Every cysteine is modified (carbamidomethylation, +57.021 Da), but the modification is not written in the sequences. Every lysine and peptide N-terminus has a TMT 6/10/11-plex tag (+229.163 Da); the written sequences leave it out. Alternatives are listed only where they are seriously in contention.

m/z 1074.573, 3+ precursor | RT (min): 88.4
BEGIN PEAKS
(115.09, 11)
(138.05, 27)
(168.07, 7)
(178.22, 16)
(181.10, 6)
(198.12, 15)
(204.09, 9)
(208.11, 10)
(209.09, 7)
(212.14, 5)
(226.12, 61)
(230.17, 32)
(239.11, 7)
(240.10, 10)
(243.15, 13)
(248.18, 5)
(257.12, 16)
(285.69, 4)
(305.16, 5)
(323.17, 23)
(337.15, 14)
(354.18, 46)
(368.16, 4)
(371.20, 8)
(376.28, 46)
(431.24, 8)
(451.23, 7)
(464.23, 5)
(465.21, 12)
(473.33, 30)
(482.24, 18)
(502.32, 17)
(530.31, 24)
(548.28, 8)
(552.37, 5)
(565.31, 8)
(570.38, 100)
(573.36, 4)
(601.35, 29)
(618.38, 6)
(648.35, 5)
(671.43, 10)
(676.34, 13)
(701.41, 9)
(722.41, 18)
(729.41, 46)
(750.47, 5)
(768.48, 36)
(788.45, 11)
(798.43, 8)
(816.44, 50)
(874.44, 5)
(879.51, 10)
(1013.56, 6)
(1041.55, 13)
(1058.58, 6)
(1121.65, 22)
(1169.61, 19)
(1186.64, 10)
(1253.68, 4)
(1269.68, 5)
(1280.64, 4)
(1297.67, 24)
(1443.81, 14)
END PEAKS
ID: GSGVAQSPQQQPQQQPPQPQQPTPPK
Estimated confidence: very high, 99%
Modifications: only the fixed ones
Elemental formula: C134[13C]8H227N39[15N]2O44
Monoisotopic mass: 3220.6995 Da
Backbone bonds with an ion: 15 of 25
Source protein: Phosphofurin acidic cluster sorting protein 1 (Pacs1, Q8K212)
Species: Mus musculus
Interpreted peaks:
int(PQ-28) 198.12
int(PQ) 226.12
intact tag 230.17
int(QQ) 257.12
y3(2+) 285.69
int(QPP) 323.17
int(PQQ) 354.18
y1 376.28
b3 431.24
int(QQPP) 451.23
y2 473.33
int(PQQQ) 482.24
a4 502.32
b4 530.31
int(PPQPQ) 548.28
y3-18 552.37
y3 570.38
a5 573.36
b5 601.35
y4 671.43
int(PQQQPP) 676.34
a6 701.41
y11(2+) 722.41
b6 729.41
y5-18 750.47
y5 768.48
a7 788.45
b7-18 798.43
b7 816.44
y6-17 879.51
a9 1013.56
b9 1041.55
y8 1121.65
b10 1169.61
a11 1269.68
b11-17 1280.64
b11 1297.67
y11 1443.81

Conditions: This one is from Mus musculus. Phosphoproteomic comparison of IRE1 knockout mouse embryonic fibroblasts with knockout cells re-expressing HA-tagged IRE1, grown in 25 mM glucose medium. Biological replicates of both genotypes were TMT-labelled, pooled and analysed in a single multiplexed run after phosphopeptide enrichment. The peptides come from proteins digested with trypsin. These are HCD spectra acquired on Orbitrap Fusion Lumos.